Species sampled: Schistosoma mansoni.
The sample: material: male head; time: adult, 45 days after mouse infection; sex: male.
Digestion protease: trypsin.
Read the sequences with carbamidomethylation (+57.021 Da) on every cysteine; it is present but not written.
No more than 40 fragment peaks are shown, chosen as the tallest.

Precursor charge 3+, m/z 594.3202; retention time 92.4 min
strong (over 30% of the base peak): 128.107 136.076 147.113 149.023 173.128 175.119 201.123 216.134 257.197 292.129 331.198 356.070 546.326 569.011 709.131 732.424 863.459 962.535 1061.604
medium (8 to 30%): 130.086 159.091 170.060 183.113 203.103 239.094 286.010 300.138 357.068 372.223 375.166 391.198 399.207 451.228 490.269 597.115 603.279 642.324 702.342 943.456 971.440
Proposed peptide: VTESGFVVVMSVSKPSK (0.99)
Calculated monoisotopic mass: 1779.9441 Da | Precursor error: -3.0 ppm | Explained intensity: 48% | Bond coverage: 8 of 16 | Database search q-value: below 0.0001 | Protein: UV excision repair protein RAD23 (Rad23, A9CBJ4) | Residues: 63-79 | Species: Schistosoma mansoni | Residues the ladder does not order: V1-T2, E3-V7, S11-V12, S13-K14, P15-S16
Marked peaks: 863.46 [y8] | 331.20 [y3] | 732.42 [y7] | 962.54 [y9] | 216.13 [y2-H2O] | 201.12 [b2] | 1061.60 [y10] | 173.13 [a2] | 147.11 [y1] | 292.13 [int SGF] | 546.33 [y5] | 183.11 [b2-H2O] | 391.20 [int SGFV] | 130.09 [y1-NH3] | 603.28 [b6-H2O] | 702.34 [b7-H2O]